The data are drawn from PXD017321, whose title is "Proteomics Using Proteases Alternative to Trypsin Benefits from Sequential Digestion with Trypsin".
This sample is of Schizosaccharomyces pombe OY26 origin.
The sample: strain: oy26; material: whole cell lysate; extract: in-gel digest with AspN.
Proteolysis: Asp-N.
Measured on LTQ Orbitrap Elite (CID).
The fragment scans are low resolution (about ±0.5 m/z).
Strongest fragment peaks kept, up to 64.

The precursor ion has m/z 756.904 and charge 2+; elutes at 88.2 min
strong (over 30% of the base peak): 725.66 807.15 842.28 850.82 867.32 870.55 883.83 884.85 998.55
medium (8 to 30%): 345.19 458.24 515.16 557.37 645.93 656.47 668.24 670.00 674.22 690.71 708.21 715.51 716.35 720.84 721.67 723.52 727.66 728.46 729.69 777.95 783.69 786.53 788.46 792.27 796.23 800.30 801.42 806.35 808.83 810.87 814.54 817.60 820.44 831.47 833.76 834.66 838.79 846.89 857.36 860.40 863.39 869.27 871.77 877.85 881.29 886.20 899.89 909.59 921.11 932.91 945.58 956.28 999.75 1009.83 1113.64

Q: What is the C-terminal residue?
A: R = arginine.

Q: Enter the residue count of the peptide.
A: Length: 15 residues.

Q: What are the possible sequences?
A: DLGNDPSSAVVIGIR, probability 0.99

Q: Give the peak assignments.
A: 345.19 [y3], 458.24 [y4], 557.37 [y5], 656.47 [y6], 814.54 [y8], 998.55 [y10], 1113.64 [y11], 515.16 [b5], 857.36 [b9]

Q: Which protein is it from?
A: ATP-dependent 6-phosphofructokinase (pfk1, O42938), residues 882 to 896.

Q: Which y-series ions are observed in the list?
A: y3, y4, y5, y6, y8, y10 and y11.

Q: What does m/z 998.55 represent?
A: The peak at m/z 998.55 is y10: the last 10 residues (PSSAVVIGIR), charge 1+.